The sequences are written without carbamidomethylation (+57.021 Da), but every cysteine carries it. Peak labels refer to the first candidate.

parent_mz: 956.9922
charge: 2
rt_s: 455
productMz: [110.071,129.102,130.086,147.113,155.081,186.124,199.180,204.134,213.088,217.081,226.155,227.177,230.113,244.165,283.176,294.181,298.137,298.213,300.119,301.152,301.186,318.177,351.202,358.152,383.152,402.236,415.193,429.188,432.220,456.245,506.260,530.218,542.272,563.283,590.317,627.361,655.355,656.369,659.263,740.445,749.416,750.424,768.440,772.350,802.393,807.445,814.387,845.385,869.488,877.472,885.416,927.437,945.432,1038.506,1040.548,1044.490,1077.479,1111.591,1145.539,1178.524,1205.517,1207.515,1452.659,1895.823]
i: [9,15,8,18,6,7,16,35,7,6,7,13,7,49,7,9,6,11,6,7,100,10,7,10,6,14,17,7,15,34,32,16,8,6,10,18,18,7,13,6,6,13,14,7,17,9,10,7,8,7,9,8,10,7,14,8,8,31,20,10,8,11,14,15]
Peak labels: y3 (301.19), y2 (204.13), b11 (1111.59), y12 (1145.54), b6 (655.36), a6 (627.36), y1 (147.11), y8 (802.39), a2 (199.18), y1-H2O (129.10), y4 (402.24), b10 (1040.55), b7 (768.44), b7-H2O (750.42), b2 (227.18), b3 (298.21), int(YGH) (358.15), y6 (590.32), H immonium (110.07), y1-NH3 (130.09), y11 (1044.49), b8 (869.49), int(AYGH) (429.19), y3-H2O (283.18), y2-H2O (186.12), int(PD) (213.09), a7 (740.45), int(PG) (155.08), int(PDS) (300.12)
Proposed peptides:
1. LIAYGHLTGNAPDSTTPGK	99%
Chemical formula: C84H133N23O28
Monoisotopic mass: 1911.9690 Da
Error: +0.4 ppm
Cleavages seen: 12 of 18
Precursor neutral mass: 1911.970 Da

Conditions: Recorded for this sample: material: cells. Proteins were proteolysed with trypsin. Recorded on Orbitrap Fusion Lumos.